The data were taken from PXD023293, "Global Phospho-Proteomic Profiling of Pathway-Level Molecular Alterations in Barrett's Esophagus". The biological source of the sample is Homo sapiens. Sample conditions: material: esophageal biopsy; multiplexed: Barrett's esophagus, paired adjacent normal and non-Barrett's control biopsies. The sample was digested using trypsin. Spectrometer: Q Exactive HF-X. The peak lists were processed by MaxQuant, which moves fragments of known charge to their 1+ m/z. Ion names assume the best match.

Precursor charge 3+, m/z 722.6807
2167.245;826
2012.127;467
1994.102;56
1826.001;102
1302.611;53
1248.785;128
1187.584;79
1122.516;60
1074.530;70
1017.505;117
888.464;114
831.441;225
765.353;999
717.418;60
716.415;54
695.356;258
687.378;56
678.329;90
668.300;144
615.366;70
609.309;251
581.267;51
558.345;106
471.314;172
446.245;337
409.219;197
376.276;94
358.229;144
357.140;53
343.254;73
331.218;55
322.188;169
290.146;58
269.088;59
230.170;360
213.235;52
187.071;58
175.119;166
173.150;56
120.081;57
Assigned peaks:
ion	m/z
immonium F	120.081
y1	175.119
internal GE	187.071
cleaved tag	230.170
internal PSGD	357.140
b1	358.229
y3	409.219
b2	471.314
b3	558.345
y5	581.267
b4	615.366
y6	668.300
b5	716.415
y7	765.353
b6	831.441
b7	888.464
b8	1017.505
b9	1074.530
b11	1302.611
Best candidate: [+229.1629]-QISGTDGEGNNVPSGDFSR
Probability correct: 99%
Modified residues: a TMT 6/10/11-plex tag on the N-terminus | Molecular formula: C86[13C]4H141N26[15N]O35 | Error: +0.7 ppm | Explained intensity: 49% | Bonds covered: 15 of 18 | Species: Homo sapiens | Residues the ladder does not order: G15-D16, F17-S18